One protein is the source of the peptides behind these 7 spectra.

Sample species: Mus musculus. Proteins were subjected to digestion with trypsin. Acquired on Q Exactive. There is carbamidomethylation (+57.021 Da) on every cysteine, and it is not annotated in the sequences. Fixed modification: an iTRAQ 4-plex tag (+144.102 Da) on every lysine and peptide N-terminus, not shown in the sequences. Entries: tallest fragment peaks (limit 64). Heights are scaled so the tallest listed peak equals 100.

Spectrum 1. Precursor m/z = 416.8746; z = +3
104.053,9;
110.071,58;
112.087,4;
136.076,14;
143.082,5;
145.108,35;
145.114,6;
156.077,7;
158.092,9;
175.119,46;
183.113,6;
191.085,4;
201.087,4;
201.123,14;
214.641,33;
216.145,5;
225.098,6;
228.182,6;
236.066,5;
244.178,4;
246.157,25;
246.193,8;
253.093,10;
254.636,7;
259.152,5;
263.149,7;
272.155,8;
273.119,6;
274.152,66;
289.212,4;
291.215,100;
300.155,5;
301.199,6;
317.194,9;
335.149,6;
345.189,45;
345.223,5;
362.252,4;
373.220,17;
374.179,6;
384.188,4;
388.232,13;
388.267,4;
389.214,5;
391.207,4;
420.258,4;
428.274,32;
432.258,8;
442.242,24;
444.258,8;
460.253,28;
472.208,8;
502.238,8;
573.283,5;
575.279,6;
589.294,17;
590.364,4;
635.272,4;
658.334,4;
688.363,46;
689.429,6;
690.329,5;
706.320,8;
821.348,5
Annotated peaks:
mz,ion
104.053,immonium M
110.071,immonium H
145.108,whole tag
214.641,y2^2+
225.098,int. DH-28
246.157,a1
253.093,int. DH
263.149,y3-18^2+
272.155,y3^2+
274.152,b1
291.215,y1
345.223,a2
373.220,b2
428.274,y2
432.258,a3
442.242,b3-18
460.253,b3
573.283,b4-18
658.334,y4
706.320,b5
821.348,b6
Best candidate: EVSMDDHK (99%)

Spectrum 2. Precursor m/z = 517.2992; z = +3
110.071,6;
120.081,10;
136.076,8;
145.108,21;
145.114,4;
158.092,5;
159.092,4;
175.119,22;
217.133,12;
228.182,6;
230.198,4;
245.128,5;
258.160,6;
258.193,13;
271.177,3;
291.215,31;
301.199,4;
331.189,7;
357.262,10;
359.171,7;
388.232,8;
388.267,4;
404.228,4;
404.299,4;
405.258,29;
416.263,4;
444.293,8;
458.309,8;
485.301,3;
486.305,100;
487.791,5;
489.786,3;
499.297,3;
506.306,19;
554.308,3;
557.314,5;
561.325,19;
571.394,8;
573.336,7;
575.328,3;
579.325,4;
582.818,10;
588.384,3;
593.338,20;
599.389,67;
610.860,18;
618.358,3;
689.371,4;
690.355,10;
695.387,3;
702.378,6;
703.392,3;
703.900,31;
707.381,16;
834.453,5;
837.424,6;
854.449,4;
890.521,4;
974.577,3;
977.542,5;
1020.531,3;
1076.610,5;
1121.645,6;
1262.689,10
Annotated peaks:
mz,ion
120.081,immonium F
145.108,whole tag
217.133,int. PF-28
230.198,a1
245.128,int. PF
258.193,b1
291.215,y1
357.262,b2
359.171,int. PFN
388.232,y2-17
405.258,y2
458.309,a3
486.305,b3
506.306,y3
571.394,a4
575.328,y4-18
593.338,y4
599.389,b4
689.371,y5-18
690.355,y5-17
707.381,y5
837.424,y6-17
854.449,y6
Best candidate: IVEIPFNSTNK (99%)

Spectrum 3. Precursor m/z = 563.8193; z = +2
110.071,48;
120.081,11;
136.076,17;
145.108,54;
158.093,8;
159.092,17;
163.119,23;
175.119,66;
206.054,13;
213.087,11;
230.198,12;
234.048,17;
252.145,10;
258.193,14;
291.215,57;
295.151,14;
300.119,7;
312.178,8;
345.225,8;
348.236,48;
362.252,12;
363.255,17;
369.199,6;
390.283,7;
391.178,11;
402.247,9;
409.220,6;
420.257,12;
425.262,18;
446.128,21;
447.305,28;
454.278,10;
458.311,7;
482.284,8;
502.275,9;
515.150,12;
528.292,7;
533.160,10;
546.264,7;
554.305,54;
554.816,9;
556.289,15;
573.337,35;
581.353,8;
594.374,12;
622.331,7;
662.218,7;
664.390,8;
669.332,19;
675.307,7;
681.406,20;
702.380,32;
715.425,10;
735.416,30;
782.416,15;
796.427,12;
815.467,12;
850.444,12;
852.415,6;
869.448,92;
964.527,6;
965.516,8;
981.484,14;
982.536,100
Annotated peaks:
mz,ion
110.071,immonium H
145.108,whole tag
158.093,y1-17
175.119,y1
230.198,a1
258.193,b1
295.151,y2-17
312.178,y2
345.225,b2
425.262,y3
458.311,b3
554.305,y4
554.816,p-18^2+
573.337,b4
669.332,y5
702.380,b5
782.416,y6
815.467,b6
852.415,y7-17
869.448,y7
Best candidate: LSLDELHR (99%)

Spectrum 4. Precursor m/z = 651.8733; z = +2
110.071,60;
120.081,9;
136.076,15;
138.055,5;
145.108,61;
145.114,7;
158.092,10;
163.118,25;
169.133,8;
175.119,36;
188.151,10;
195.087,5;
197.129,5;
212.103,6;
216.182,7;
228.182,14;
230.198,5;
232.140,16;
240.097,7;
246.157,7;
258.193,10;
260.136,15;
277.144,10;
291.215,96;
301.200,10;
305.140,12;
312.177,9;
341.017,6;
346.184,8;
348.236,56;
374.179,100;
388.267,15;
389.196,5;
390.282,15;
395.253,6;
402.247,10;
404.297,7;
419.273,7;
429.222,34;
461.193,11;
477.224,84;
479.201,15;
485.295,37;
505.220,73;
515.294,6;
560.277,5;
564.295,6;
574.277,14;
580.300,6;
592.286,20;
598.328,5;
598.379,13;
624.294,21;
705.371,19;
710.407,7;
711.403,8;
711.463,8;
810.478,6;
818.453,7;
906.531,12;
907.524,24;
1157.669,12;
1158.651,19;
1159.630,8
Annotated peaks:
mz,ion
110.071,immonium H
145.108,whole tag
277.144,a1
291.215,y1
305.140,b1
348.236,y2
461.193,b3-18
479.201,b3
485.295,y3
564.295,a4
574.277,b4-18
592.286,b4
598.379,y4
705.371,b5
711.463,y5
818.453,b6
Best candidate: CSSILLHGK (99%)

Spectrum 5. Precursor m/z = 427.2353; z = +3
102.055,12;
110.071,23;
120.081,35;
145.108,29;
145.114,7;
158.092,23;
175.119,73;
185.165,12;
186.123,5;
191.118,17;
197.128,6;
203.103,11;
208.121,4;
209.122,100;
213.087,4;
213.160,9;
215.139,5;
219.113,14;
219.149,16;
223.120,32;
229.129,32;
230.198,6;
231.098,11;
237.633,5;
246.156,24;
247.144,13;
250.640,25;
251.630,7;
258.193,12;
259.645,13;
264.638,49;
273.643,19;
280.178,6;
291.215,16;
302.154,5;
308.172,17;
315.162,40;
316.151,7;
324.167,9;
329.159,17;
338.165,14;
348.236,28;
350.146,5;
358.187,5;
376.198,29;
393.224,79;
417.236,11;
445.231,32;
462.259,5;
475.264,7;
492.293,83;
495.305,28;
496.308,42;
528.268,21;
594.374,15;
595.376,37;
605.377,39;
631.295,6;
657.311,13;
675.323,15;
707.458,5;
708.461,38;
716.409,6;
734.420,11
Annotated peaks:
mz,ion
102.055,immonium E
110.071,immonium H
120.081,immonium F
145.108,whole tag
158.092,y1-17
175.119,y1
185.165,int. IV-28
191.118,int. FA-28
203.103,int. TE-28
213.087,int. TE-18
213.160,int. IV
219.113,int. FA
219.149,int. VF-28
223.120,b2^2+
229.129,y2-17
231.098,int. TE
246.156,y2
247.144,int. VF
264.638,b3-18^2+
273.643,b3^2+
280.178,a1
308.172,b1
329.159,b4-18^2+
338.165,b4^2+
376.198,y3-17
393.224,y3
417.236,a2
445.231,b2
475.264,y4-17
492.293,y4
528.268,b3-18
605.377,y5
657.311,b4-18
675.323,b4
716.409,y6-18
734.420,y6
Best candidate: YHTEIVFAR (99%)

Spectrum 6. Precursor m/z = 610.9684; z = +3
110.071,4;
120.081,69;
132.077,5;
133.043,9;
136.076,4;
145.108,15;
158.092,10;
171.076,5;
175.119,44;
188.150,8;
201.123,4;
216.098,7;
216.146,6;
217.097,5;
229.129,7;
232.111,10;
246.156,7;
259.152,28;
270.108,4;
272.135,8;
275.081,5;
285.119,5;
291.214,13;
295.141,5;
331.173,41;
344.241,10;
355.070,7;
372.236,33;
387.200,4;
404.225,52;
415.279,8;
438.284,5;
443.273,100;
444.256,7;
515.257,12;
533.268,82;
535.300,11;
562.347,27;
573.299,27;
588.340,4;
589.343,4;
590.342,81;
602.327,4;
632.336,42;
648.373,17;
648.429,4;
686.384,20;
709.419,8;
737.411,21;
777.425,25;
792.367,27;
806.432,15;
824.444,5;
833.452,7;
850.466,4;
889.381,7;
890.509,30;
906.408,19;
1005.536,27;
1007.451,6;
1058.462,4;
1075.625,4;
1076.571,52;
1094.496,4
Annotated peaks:
mz,ion
120.081,immonium F
133.043,immonium C(cam)
145.108,whole tag
158.092,y1-17
175.119,y1
216.098,int. TN
229.129,y2-17
246.156,y2
259.152,b1
275.081,int. NC
344.241,a2
372.236,b2
387.200,y4-17
404.225,y4
415.279,a3
443.273,b3
515.257,y5-18
533.268,y5
562.347,a4
590.342,b4
632.336,y6
709.419,a5
737.411,b5
792.367,y7
806.432,b6-18
824.444,b6
889.381,y8-17
906.408,y8
1007.451,y9
1094.496,y10
Best candidate: NIAFFSTNCVEGTAR (99%)

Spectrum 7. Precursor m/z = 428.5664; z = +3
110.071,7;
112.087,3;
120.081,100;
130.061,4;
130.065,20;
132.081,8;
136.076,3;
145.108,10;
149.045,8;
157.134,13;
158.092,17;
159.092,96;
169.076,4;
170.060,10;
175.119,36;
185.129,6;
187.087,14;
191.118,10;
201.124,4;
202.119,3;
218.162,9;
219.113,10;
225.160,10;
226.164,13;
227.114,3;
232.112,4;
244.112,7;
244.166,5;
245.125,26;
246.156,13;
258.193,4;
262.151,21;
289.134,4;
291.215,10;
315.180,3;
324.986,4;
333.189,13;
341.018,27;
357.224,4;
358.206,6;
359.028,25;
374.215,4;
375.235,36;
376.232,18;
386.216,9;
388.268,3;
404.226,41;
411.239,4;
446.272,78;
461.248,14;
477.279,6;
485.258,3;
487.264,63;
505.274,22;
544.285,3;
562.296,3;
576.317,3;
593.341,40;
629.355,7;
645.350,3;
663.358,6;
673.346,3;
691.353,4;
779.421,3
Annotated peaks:
mz,ion
112.087,immonium R-17
120.081,immonium F
145.108,whole tag
157.134,int. AL-28
158.092,y1-17
159.092,immonium W
175.119,y1
185.129,int. AL
191.118,int. FA-28
201.124,int. LS
218.162,a1
219.113,int. FA
245.125,y2-17
246.156,b1
262.151,y2
315.180,b2-18
333.189,b2
357.224,y3-18
358.206,y3-17
375.235,y3
376.232,a3
386.216,b3-18
404.226,b3
446.272,y4
477.279,a4
487.264,b4-18
505.274,b4
576.317,y5-17
593.341,y5
663.358,a5
673.346,b5-18
691.353,b5
779.421,y6
Best candidate: TSATWFALSR (99%)

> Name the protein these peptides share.
Sodium/potassium-transporting ATPase subunit alpha-1 (Atp1a1, Q8VDN2).

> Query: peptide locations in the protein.
EVSMDDHK (38-45), LSLDELHR (46-53), NIAFFSTNCVEGTAR (241-255), TSATWFALSR (414-423), IVEIPFNSTNK (477-487), CSSILLHGK (518-526), YHTEIVFAR (684-692).

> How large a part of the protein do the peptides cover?
Covered: 70 of 1023 residues = 7%.